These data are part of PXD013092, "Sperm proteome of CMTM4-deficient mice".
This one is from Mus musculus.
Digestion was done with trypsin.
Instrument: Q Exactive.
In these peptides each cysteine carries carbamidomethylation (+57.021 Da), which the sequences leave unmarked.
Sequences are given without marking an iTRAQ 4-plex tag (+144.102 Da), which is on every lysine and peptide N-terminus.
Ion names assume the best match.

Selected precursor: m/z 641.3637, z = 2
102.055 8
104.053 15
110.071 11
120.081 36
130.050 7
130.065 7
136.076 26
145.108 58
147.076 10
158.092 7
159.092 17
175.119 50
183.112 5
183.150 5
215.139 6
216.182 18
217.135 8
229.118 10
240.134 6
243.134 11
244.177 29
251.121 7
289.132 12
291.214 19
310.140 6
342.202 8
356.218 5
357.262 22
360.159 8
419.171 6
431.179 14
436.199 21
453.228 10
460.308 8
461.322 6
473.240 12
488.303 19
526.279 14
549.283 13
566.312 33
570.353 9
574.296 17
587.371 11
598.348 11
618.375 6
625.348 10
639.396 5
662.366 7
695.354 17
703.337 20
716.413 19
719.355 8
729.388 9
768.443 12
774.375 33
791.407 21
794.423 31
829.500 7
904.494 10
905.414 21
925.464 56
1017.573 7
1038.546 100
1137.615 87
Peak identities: y1 = 175.119, y3 = 453.228, y4 = 566.312, y5 = 695.354, y6 = 794.423, y7 = 925.464, y8 = 1038.546, b1 = 244.177, b2 = 357.262, b3 = 488.303, b4 = 587.371, b5 = 716.413, b6 = 829.500, y1-NH3 = 158.092, y2-NH3 = 289.132, y3-NH3 = 436.199, y4-NH3 = 549.283, a1 = 216.182, a3 = 460.308, int EL-CO = 215.139, int VE = 229.118, int EL = 243.134, int VEL = 342.202, int MVE = 360.159, int LMVE = 473.240, Imm-E = 102.055, Imm-M = 104.053, Imm-F = 120.081, whole tag = 145.108
Proposed sequence: VLMVELFMR (prob. 0.99)
PTMs: only the fixed ones
Molecular formula: C56[13C]3H100N13[15N]O13S2
Calculated monoisotopic mass: 1280.7107 Da
Share of listed intensity explained: 58%
Bonds covered: 7 of 8
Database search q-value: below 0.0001
From protein: Anoctamin-1 (Ano1, Q8BHY3)
Precursor neutral mass: 1280.713 Da